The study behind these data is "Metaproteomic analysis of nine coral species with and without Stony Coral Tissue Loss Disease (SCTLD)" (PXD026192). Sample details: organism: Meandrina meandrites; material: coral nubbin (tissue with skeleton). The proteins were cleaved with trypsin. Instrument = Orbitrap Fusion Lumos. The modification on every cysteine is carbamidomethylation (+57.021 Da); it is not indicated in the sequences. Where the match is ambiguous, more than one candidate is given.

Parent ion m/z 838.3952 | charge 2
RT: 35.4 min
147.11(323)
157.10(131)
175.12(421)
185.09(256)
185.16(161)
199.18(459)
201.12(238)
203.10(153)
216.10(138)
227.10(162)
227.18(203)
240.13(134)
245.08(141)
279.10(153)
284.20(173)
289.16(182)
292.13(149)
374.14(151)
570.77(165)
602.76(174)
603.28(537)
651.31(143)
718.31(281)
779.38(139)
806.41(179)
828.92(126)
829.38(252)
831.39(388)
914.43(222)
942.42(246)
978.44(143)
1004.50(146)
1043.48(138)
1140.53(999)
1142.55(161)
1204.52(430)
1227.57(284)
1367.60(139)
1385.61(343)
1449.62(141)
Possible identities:
- ILGTSPEM(+15.99)IDNAENR (0.90)
PTMs: oxidation on M8
Elemental formula: C68H114N20O27S
Precursor mass error: -7.4 ppm
Intensity explained: 54%
Cleavages seen: 9 of 14
Order taken from the database: T4-S5, P6-E7, N11-E13
Assigned peaks:
175.12	y1
199.18	a2
227.18	b2
284.20	b3
289.16	y2
374.14	int(PEM(+15.99))
602.76	y10 2+
603.28	y5
718.31	y6
829.38	precursor-H2O 2+
831.39	y7
914.43	y8-CH4SO
978.44	y8
1140.53	y10-CH4SO
1204.52	y10
1449.62	y13